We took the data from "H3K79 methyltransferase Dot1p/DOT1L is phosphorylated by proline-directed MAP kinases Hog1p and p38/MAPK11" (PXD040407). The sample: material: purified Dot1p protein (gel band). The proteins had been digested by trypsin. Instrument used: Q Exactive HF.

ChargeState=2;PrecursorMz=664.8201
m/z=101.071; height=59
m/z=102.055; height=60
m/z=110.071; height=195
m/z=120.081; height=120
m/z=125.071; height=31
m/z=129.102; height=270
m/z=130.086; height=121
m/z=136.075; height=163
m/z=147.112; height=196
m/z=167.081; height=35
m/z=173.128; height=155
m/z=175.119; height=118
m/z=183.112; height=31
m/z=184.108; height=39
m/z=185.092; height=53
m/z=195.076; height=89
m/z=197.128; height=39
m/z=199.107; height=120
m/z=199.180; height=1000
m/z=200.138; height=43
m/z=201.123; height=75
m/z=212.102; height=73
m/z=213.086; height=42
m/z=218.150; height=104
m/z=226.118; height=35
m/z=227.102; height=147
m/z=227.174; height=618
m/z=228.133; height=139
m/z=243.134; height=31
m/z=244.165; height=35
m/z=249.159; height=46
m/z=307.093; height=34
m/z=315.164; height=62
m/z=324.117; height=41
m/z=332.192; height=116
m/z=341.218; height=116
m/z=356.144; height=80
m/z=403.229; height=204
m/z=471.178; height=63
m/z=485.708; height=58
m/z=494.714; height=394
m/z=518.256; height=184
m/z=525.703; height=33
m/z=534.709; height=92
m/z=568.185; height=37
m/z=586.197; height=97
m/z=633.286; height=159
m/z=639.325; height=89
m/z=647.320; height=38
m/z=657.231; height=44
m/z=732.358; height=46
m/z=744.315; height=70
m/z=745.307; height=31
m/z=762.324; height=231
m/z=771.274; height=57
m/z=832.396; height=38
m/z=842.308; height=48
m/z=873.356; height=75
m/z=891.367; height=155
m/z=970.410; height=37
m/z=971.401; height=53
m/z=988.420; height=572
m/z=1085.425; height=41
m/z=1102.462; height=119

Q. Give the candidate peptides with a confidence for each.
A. LLNPEEDDANAK (prob. 0.99)

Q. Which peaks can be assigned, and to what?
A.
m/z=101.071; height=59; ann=unknown
m/z=102.055; height=60; ann=E immonium
m/z=110.071; height=195; ann=unknown
m/z=120.081; height=120; ann=unknown
m/z=125.071; height=31; ann=unknown
m/z=129.102; height=270; ann=y1-H2O
m/z=130.086; height=121; ann=y1-NH3
m/z=136.075; height=163; ann=unknown
m/z=147.112; height=196; ann=y1
m/z=167.081; height=35; ann=unknown
m/z=173.128; height=155; ann=unknown
m/z=175.119; height=118; ann=unknown
m/z=183.112; height=31; ann=unknown
m/z=184.108; height=39; ann=internal-NP-CO
m/z=185.092; height=53; ann=unknown
m/z=195.076; height=89; ann=unknown
m/z=197.128; height=39; ann=unknown
m/z=199.107; height=120; ann=internal-PE-CO
m/z=199.180; height=1000; ann=a2
m/z=200.138; height=43; ann=y2-H2O
m/z=201.123; height=75; ann=y2-NH3
m/z=212.102; height=73; ann=internal-NP
m/z=213.086; height=42; ann=unknown
m/z=218.150; height=104; ann=y2
m/z=226.118; height=35; ann=unknown
m/z=227.102; height=147; ann=internal-PE
m/z=227.174; height=618; ann=b2
m/z=228.133; height=139; ann=internal-LN
m/z=243.134; height=31; ann=unknown
m/z=244.165; height=35; ann=unknown
m/z=249.159; height=46; ann=unknown
m/z=307.093; height=34; ann=unknown
m/z=315.164; height=62; ann=y3-NH3
m/z=324.117; height=41; ann=unknown
m/z=332.192; height=116; ann=y3
m/z=341.218; height=116; ann=b3
m/z=356.144; height=80; ann=internal-PEE
m/z=403.229; height=204; ann=y4
m/z=471.178; height=63; ann=unknown
m/z=485.708; height=58; ann=y9-H2O²⁺
m/z=494.714; height=394; ann=y9²⁺
m/z=518.256; height=184; ann=y5
m/z=525.703; height=33; ann=unknown
m/z=534.709; height=92; ann=unknown
m/z=568.185; height=37; ann=unknown
m/z=586.197; height=97; ann=internal-PEEDD
m/z=633.286; height=159; ann=y6
m/z=639.325; height=89; ann=unknown
m/z=647.320; height=38; ann=unknown
m/z=657.231; height=44; ann=internal-PEEDDA
m/z=732.358; height=46; ann=unknown
m/z=744.315; height=70; ann=y7-H2O
m/z=745.307; height=31; ann=unknown
m/z=762.324; height=231; ann=y7
m/z=771.274; height=57; ann=unknown
m/z=832.396; height=38; ann=unknown
m/z=842.308; height=48; ann=unknown
m/z=873.356; height=75; ann=y8-H2O
m/z=891.367; height=155; ann=y8
m/z=970.410; height=37; ann=y9-H2O
m/z=971.401; height=53; ann=y9-NH3
m/z=988.420; height=572; ann=y9
m/z=1085.425; height=41; ann=unknown
m/z=1102.462; height=119; ann=y10

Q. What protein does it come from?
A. MAP-homologous protein 1 (MHP1, P43638), residues 513 to 524.

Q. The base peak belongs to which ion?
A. The ion a2 gives the peak at m/z 199.180; it corresponds to the first 2 residues (LL), charge 1+, minus CO.